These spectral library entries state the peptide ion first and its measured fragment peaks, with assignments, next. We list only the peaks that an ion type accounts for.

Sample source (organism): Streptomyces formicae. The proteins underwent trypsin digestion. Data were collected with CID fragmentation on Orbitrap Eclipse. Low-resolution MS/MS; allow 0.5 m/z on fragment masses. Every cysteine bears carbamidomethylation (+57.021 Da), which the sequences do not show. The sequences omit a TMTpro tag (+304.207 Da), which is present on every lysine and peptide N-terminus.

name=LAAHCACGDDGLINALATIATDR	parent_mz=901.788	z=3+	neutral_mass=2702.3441
|| peak_mz || I(rel) [%] || Ion ||
|| 462.2 || 29 || y4+ ||
|| 676.4 || 32 || y6+ ||
|| 688.3 || 56 || b10++ ||
|| 697.4 || 29 || b4+ ||
|| 716.8 || 53 || b11++ ||
|| 747.4 || 61 || y7+ ||
|| 773.3 || 86 || b12++ ||
|| 829.9 || 54 || b13++ ||
|| 860.6 || 38 || y8+ ||
|| 887.4 || 32 || b14++ ||
|| 922.9 || 60 || b15++ ||
|| 979.4 || 46 || b16++ ||
|| 1015.0 || 37 || b17++ ||
|| 1045.6 || 100 || y10+ ||
|| 1046.6 || 72 || y10+ iso1 ||
|| 1056.5 || 41 || b18-H2O++ or b18-NH3++ ||
|| 1158.6 || 72 || y11+ ||
|| 1159.6 || 56 || y11+ iso1 ||
|| 1328.7 || 28 || y13+ ||
END
Reliability: 0.99